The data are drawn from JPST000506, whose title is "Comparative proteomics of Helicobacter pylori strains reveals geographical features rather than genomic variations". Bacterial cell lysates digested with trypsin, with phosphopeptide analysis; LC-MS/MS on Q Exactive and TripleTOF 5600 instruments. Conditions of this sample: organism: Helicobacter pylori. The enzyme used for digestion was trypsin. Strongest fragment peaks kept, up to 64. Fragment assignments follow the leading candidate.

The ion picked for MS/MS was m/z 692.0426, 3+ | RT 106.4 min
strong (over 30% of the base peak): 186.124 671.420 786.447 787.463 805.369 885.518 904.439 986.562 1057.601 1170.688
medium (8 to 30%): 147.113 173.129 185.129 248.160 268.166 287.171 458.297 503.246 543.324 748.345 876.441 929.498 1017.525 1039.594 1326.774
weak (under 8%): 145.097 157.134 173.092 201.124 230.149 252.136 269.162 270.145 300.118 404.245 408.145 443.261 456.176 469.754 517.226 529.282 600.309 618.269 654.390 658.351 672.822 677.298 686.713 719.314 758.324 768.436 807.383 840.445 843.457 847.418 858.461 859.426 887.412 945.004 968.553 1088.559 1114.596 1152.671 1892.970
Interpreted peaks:
y1 +K: 147.113
y2 +T: 248.160
y4 +PI: 458.297
y6 +GR: 671.420
y7 +D: 786.447
y8 +V: 885.518
y8(2+): 443.261
y9 +T: 986.562
y10 +A: 1057.601
y11 +L: 1170.688
y13 +GV: 1326.774
y19(2+): 945.004
b1 +(cam)-K: 186.124
b2 +T: 287.171
b4 +TD: 503.246
b7 +SSA: 748.345
b8 +G: 805.369
b9 +V: 904.439
b10 +L: 1017.525
b11 +A: 1088.559
y2-18: 230.149
y6-17: 654.390
y7-18: 768.436
y9-18: 968.553
y10-18: 1039.594
y11-18: 1152.671
b2-18: 269.162
b2-17: 270.145
b9-17: 887.412
a9: 876.441
internal AT-28: 145.097
internal LA-28: 157.134
internal AT: 173.092
internal TV-28: 173.129
internal LA: 185.129
internal TV: 201.124
Peptide: (cam)-KTTDSSAGVLATVDGRPITK
ID confidence: 75%
Next best: K(cam)TTDSSAGVLATVDGRPITK - 15%
Taxon: Helicobacter pylori